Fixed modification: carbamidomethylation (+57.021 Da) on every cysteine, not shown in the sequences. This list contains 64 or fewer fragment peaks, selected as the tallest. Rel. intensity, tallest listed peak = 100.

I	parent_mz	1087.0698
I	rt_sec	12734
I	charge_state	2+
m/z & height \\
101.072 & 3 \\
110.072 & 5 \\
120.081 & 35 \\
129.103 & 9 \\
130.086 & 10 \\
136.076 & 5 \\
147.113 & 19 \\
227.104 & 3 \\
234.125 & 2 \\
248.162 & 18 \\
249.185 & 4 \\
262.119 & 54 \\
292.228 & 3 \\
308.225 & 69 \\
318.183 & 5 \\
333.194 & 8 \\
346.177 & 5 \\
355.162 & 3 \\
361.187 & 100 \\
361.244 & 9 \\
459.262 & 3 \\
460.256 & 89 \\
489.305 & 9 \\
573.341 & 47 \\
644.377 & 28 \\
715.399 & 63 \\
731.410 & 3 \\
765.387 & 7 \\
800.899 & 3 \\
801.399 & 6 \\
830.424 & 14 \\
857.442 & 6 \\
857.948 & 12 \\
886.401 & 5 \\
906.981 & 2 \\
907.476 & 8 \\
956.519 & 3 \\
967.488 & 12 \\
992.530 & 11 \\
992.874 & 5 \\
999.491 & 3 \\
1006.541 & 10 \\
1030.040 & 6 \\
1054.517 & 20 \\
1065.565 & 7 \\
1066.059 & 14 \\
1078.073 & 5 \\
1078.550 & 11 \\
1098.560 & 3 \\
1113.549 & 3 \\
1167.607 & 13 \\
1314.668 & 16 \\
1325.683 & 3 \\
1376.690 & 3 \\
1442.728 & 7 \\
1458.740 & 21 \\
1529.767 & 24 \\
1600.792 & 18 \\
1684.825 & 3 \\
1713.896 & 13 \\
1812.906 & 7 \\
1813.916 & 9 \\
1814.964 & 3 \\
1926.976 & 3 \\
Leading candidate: [Carbamyl]-AFVVLASQFLSHDPEQLTK - near certain, 99%
Chemical formula: C99H153N25O30; Theoretical neutral mass: 2172.1215 Da; Precursor mass error: +1.6 ppm; Matched intensity: 82%; Cleavages seen: 17 of 18; Source protein: Acyl-coenzyme A synthetase ACSM2A, mitochondrial (ACSM2A, Q08AH3); Protein positions: 507-525; Species: Homo sapiens; Residues the ladder does not order: P14-E15
What each peak is: 361.19 b3; 460.26 b4; 715.40 y6; 262.12 b2; 573.34 b5; 120.08 immonium F; 644.38 b6; 1529.77 y13; 1458.74 b13; 1054.52 y9; 147.11 y1; 1600.79 y14; 248.16 y2; 1314.67 y11; 830.42 y7; 1713.90 y15; 1167.61 y10; 857.95 y15++ isotope; 967.49 y8; 1078.55 parent-NH3++; 130.09 y1-NH3; 1006.54 b9; 361.24 y3; 1813.92 b16 isotope; 489.31 y4; 129.10 y1-H2O; 333.19 a3; 765.39 y13++; 1812.91 b16; 1442.73 y12; 857.44 y15++; 1030.04 y18++; 801.40 y14++ isotope; 1078.07 parent-H2O++; 110.07 immonium H; 355.16 internal PEQ; 800.90 y14++; 731.41 b7; 1325.68 b12-H2O; 101.07 immonium Q; 227.10 internal PE; 1684.83 b15; 956.52 y17++; 234.13 a2; 906.98 y16++

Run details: The sample was prepared from Homo sapiens. enzyme=trypsin. Fragmentation was done with HCD.